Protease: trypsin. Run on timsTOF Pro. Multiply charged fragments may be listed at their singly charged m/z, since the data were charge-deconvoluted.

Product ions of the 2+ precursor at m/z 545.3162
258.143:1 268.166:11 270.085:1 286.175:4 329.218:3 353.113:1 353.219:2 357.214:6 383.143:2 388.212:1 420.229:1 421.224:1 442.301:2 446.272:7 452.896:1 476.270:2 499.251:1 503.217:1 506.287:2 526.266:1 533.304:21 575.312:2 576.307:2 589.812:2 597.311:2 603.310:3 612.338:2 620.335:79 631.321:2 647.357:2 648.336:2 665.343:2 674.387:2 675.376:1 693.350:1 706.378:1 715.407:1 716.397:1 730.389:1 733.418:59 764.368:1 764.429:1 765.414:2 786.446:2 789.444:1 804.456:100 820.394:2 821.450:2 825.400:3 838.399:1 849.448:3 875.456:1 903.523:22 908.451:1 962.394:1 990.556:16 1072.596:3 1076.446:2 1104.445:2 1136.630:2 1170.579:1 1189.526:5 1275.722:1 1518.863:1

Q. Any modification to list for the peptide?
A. None.

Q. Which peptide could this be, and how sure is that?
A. VSVALSSGTIR 0.99

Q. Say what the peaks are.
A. 804.456 y8 | 620.335 y6 | 733.418 y7 | 903.523 y9 | 533.304 y5 | 990.556 y10 | 268.166 b3-H2O | 446.272 y4 | 357.214 b4 | 286.175 b3 | 329.218 a4 | 603.310 y6-NH3 | 786.446 y8-H2O | 715.407 y7-H2O | 716.397 y7-NH3 | 258.143 int(SVA)

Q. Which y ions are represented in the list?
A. y4, y5, y6, y7, y8, y9 and y10.

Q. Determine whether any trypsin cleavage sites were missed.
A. None were missed.